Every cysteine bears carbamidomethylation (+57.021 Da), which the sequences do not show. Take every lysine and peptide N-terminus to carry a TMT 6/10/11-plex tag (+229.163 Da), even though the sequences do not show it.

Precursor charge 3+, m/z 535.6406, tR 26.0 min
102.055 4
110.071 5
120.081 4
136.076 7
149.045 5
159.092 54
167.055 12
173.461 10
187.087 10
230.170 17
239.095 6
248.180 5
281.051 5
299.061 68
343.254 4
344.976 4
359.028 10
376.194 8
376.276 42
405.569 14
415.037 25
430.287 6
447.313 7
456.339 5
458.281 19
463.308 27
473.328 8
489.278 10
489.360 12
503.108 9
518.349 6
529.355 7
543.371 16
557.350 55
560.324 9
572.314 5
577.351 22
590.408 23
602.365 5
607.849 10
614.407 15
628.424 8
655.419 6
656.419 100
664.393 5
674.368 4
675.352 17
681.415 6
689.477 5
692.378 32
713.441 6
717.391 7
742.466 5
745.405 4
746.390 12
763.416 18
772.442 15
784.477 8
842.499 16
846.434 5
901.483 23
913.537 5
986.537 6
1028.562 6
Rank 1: VEVVWADNSK, high
Molecular formula: C67[13C]8H119N15[15N]2O21; Theoretical neutral mass: 1603.8976 Da; Precursor mass error: +1.5 ppm; Intensity explained: 53%; Cleavages seen: 8 of 9; Precursor neutral mass: 1603.900 Da
Assigned peaks: 102.06: imm(E) | 159.09: imm(W) | 230.17: cleaved tag | 376.28: y1 | 430.29: a2 | 458.28: b2 | 463.31: y2 | 529.36: a3 | 557.35: b3 | 560.32: y3-NH3 | 577.35: y3 | 628.42: a4 | 656.42: b4 | 674.37: y4-H2O | 675.35: y4-NH3 | 692.38: y4 | 745.41: y5-H2O | 746.39: y5-NH3 | 763.42: y5 | 842.50: b5 | 913.54: b6 | 1028.56: b7

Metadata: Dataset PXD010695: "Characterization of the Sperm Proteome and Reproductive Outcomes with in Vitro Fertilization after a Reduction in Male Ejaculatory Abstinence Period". Origin (species): Homo sapiens. The sample: material: sperm from semen; clinical group: normal. Proteolysis was carried out with trypsin. Peptides were fragmented with HCD and the spectra were recorded on Orbitrap Fusion.